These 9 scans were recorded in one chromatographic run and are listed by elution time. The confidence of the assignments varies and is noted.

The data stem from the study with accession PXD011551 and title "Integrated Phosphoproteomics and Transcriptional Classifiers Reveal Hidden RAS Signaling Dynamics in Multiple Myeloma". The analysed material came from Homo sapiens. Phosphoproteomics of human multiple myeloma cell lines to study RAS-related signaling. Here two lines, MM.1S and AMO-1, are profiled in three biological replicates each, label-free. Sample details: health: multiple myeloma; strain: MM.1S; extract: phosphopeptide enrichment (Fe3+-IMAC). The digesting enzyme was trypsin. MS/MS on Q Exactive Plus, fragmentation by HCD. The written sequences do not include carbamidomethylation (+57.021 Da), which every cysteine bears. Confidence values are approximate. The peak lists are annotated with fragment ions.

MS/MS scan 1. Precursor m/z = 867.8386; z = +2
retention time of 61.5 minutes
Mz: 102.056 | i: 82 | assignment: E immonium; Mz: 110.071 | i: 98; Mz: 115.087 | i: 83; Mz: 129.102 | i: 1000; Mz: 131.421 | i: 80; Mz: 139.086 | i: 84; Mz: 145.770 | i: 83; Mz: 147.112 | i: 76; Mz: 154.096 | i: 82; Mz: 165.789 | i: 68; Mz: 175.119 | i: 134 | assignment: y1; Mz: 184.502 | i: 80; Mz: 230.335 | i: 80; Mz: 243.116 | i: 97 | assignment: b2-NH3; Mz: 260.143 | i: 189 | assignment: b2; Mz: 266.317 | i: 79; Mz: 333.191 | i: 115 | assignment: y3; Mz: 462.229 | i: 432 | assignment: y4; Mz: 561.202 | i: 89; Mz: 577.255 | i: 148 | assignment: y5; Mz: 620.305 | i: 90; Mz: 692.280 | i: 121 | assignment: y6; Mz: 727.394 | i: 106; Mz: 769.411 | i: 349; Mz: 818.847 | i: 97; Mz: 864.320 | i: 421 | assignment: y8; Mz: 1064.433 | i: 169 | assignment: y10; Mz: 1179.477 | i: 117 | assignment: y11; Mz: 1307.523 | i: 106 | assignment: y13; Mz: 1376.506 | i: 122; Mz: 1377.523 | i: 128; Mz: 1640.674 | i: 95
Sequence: KMS[Phospho]GADTVGDDDEASR at M+1
Confidence in the match: secure
Modified residues: phosphorylation on S3; Explained intensity: 42%; Protein match: Regulator of G-protein signaling 3 (RGS3, P49796); Protein's organism: Homo sapiens; Precursor neutral mass: 1733.663 Da (M+1 peak)

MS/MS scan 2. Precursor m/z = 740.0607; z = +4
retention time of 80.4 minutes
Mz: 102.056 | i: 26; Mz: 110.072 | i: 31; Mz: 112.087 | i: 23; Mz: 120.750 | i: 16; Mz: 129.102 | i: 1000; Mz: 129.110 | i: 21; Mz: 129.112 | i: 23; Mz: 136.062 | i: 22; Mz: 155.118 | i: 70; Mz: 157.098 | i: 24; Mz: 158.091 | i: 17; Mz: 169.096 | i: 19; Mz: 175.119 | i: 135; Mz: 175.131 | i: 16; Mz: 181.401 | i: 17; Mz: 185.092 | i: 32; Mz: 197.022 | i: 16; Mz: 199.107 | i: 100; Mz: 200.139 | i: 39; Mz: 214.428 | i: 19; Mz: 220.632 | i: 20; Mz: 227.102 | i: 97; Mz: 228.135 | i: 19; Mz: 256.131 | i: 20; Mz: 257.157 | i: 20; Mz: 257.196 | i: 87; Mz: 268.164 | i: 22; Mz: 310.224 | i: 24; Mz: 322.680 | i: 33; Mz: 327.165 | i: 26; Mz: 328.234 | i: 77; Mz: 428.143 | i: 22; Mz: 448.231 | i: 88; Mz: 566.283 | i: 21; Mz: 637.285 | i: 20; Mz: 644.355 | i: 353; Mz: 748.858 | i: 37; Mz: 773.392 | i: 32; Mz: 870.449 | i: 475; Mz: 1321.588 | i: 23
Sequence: no confident match
Precursor neutral mass: 2956.214 Da

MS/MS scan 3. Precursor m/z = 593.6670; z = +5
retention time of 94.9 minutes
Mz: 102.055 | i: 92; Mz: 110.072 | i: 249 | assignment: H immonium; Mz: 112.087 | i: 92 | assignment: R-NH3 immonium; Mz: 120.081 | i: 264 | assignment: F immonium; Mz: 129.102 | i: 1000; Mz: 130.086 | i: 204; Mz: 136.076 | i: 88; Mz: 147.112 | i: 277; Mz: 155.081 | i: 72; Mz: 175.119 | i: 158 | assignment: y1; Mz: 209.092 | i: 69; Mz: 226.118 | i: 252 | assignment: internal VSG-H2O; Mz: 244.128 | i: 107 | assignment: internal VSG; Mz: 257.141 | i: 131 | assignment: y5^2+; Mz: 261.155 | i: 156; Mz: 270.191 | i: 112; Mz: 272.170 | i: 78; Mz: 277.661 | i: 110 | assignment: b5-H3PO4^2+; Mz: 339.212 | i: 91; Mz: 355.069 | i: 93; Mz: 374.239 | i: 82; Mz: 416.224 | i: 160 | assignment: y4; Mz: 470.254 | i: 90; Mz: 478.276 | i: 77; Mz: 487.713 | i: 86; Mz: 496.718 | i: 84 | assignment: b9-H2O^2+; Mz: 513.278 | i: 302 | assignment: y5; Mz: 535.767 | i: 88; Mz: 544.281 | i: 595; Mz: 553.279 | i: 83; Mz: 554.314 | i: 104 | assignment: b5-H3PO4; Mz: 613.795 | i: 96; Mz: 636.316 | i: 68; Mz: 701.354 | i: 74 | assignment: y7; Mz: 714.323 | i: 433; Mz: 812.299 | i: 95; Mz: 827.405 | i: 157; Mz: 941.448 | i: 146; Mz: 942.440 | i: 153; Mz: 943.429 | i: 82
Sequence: RRATS[Phospho]PSSSVSGDFDDGHHSVSTPGPSR at M+1
Confidence in the match: uncertain
Next best: RRAT[Phospho]SPSSSVSGDFDDGHHSVSTPGPSR at M+1, outside chance
Precursor neutral mass: 2963.299 Da (M+1 peak)

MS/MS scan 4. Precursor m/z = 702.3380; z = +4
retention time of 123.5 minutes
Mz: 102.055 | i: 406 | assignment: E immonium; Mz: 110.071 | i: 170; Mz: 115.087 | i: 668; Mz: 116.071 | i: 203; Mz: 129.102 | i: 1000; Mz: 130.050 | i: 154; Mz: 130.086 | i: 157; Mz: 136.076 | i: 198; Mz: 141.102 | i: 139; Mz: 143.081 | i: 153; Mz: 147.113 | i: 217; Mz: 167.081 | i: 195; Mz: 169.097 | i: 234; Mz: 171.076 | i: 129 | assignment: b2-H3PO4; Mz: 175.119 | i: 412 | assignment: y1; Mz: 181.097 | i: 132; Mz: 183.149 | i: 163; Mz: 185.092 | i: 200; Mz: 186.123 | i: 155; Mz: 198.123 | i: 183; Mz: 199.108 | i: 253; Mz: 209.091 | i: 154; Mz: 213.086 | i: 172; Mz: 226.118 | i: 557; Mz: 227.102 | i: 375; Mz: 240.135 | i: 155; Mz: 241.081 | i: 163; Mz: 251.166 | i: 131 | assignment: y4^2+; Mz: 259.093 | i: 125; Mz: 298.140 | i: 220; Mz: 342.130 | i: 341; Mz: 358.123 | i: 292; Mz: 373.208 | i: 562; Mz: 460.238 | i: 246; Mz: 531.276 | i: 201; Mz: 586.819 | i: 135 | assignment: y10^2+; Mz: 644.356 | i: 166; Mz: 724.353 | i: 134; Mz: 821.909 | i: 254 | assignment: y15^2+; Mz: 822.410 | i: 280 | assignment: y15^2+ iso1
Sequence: ST[Phospho]PQPPSGKTTPNSGDVQVTEDAVRR at M+2
Confidence in the match: outside chance
Next best: S[Phospho]TPQPPSGKTTPNSGDVQVTEDAVRR at M+2, outside chance
Precursor neutral mass: 2805.323 Da (M+2 peak)

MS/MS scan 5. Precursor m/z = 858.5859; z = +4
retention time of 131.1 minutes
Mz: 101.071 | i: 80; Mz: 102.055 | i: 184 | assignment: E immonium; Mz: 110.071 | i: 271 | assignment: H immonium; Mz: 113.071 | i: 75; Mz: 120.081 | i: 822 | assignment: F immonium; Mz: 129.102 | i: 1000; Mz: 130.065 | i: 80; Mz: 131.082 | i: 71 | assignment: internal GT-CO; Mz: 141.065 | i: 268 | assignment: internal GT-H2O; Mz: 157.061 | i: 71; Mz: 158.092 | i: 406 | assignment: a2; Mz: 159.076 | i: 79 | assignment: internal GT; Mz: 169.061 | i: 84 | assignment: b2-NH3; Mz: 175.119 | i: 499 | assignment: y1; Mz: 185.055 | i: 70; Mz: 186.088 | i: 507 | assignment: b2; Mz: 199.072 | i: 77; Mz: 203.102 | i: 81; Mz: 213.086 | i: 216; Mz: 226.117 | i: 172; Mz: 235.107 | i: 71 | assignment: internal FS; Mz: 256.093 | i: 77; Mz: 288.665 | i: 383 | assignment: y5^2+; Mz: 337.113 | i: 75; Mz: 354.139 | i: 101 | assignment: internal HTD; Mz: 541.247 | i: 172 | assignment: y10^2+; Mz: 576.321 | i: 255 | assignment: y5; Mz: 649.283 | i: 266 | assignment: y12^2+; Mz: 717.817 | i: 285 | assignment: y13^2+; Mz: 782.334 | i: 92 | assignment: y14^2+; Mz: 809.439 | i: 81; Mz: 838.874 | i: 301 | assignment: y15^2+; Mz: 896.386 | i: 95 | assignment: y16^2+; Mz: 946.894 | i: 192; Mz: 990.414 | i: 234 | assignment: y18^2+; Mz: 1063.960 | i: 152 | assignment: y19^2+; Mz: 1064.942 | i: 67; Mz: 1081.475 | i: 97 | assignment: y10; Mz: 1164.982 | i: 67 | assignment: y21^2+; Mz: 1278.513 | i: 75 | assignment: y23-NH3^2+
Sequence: NAGSS[Phospho]SDGTEDSDFSTDLEHTDSSESDGTSRR at M+2
Confidence in the match: outside chance
Next best: NAGS[Phospho]SSDGTEDSDFSTDLEHTDSSESDGTSRR at M+2, outside chance; NAGSSS[Phospho]DGTEDSDFSTDLEHTDSSESDGTSRR at M+2, outside chance; NAGSSSDGT[Phospho]EDSDFSTDLEHTDSSESDGTSRR at M+2, outside chance
Protein match: Histone acetyltransferase KAT7 (KAT7, O95251); Protein's organism: Homo sapiens; Precursor neutral mass: 3430.314 Da (M+2 peak)

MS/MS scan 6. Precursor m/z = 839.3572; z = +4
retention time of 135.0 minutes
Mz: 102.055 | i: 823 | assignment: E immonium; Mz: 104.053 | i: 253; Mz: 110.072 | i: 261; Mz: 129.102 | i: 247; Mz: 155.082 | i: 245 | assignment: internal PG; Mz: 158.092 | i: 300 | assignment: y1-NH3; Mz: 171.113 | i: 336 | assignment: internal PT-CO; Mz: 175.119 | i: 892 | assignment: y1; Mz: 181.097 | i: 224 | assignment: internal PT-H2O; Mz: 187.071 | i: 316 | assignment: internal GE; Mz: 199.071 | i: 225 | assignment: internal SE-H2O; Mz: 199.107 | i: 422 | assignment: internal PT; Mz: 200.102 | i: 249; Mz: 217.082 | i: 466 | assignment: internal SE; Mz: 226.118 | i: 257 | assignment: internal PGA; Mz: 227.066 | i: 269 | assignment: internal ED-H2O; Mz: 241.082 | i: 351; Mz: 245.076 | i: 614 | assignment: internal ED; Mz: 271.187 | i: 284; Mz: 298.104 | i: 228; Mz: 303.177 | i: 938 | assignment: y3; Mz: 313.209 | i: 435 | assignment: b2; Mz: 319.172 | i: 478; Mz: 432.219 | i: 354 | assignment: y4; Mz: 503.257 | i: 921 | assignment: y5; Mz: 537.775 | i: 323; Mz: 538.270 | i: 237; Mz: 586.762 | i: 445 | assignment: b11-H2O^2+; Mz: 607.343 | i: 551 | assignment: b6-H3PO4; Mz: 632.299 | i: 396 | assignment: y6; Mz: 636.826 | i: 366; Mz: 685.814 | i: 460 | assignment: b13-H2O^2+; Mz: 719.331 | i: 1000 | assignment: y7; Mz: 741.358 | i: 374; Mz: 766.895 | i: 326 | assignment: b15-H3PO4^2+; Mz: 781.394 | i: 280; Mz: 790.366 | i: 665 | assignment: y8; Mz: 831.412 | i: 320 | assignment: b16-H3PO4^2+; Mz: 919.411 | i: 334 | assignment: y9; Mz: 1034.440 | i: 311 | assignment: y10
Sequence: RRPGAS[Phospho]PTGETPTIEEGEEDEDEASEAEGAR at M+2
Confidence in the match: favoured
Next best: RRPGASPTGET[Phospho]PTIEEGEEDEDEASEAEGAR at M+2, outside chance
Protein match: Anion exchange protein 2 (SLC4A2, P04920); Protein's organism: Homo sapiens; Precursor neutral mass: 3353.400 Da (M+2 peak)

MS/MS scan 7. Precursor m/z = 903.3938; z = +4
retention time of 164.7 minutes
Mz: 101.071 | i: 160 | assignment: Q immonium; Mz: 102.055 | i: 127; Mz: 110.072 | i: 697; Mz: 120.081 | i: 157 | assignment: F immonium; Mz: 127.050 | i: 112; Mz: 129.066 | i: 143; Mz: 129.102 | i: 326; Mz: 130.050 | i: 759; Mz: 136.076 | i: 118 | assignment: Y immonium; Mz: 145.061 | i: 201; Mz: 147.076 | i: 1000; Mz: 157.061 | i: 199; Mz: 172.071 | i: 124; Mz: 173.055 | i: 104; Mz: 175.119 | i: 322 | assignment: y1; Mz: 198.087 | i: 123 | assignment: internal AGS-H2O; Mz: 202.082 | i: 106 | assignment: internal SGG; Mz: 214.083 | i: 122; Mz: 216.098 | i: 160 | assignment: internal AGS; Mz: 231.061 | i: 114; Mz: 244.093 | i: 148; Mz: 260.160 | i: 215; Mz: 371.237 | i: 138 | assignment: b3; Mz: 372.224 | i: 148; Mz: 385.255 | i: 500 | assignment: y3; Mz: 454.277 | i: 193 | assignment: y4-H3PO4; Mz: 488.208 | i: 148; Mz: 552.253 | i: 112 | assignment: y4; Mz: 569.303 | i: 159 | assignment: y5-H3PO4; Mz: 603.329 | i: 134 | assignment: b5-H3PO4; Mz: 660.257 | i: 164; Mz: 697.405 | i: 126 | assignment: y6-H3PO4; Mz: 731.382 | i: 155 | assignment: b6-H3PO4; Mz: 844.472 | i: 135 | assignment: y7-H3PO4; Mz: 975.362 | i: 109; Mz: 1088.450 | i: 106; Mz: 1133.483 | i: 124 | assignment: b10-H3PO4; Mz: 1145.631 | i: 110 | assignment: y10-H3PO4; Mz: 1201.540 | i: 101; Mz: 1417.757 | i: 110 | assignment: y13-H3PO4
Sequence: LTRYS[Phospho]QGDDDGSSSSGGSSVAGSQSTLFKDS[Phospho]PLR at M+1
Confidence in the match: favoured
Next best: LT[Phospho]RYSQGDDDGSSSSGGSSVAGSQSTLFKDS[Phospho]PLR at M+1, outside chance
Protein match: SUN domain-containing protein 2 (SUN2, Q9UH99); Protein's organism: Homo sapiens; Precursor neutral mass: 3609.546 Da (M+1 peak)

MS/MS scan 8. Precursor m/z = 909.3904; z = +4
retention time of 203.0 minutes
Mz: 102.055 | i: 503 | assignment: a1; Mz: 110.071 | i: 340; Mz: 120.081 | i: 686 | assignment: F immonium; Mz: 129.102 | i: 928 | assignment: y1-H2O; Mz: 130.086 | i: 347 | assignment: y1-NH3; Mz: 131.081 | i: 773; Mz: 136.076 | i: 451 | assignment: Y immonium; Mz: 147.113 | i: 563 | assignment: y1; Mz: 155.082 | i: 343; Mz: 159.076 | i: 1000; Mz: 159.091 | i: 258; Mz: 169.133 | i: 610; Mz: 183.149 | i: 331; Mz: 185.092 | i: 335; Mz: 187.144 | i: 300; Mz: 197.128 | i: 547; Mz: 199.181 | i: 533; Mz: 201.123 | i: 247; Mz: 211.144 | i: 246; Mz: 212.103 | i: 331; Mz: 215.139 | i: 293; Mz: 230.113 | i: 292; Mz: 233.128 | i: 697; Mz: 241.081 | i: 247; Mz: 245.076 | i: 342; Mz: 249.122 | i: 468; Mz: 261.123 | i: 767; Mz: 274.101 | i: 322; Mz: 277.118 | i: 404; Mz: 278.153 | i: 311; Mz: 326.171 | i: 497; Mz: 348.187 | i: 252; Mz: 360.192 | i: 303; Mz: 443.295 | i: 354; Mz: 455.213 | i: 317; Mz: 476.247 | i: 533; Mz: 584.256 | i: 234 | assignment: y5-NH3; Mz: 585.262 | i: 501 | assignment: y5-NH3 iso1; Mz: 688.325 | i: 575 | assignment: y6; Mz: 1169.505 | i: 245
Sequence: ESEGLY[Phospho]GQPGDETYQDIFRDFSQMASNNPEK at M+2
Confidence in the match: outside chance
Next best: ESEGLYGQPGDETY[Phospho]QDIFRDFSQMASNNPEK at M+2, outside chance; ES[Phospho]EGLYGQPGDETYQDIFRDFSQMASNNPEK at M+2, outside chance
Precursor neutral mass: 3633.532 Da (M+2 peak)

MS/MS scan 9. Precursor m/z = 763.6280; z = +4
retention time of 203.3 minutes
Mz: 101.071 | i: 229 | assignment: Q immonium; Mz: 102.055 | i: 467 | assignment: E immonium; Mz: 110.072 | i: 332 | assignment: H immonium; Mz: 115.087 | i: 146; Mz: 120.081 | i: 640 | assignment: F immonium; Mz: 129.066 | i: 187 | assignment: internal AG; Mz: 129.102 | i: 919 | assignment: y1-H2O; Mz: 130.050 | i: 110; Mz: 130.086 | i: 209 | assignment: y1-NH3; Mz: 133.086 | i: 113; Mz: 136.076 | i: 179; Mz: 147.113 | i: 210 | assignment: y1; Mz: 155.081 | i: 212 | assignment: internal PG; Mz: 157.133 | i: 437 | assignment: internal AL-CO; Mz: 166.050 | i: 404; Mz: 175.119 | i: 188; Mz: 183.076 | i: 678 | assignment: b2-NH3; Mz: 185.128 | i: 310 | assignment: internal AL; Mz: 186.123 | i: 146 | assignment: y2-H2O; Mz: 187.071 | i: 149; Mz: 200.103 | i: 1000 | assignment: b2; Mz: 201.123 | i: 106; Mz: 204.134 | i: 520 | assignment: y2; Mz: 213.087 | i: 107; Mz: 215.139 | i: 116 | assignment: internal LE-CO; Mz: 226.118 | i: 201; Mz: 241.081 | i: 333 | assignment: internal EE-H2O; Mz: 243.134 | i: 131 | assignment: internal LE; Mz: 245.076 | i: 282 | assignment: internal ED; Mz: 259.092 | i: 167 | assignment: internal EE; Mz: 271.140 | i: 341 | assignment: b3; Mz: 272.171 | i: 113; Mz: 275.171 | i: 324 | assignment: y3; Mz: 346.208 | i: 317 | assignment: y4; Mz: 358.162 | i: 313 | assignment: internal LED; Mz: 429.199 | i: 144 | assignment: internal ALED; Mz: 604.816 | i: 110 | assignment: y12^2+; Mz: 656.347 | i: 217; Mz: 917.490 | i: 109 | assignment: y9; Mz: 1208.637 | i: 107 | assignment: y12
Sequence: AQALEDLAGFKELFQT[Phospho]PGHTEELVAAGK at M+1
Confidence in the match: probable
Modified residues: phosphorylation on T16; Explained intensity: 82%; Protein match: Proliferation marker protein Ki-67 (MKI67, P46013); Protein's organism: Homo sapiens; Precursor neutral mass: 3050.483 Da (M+1 peak)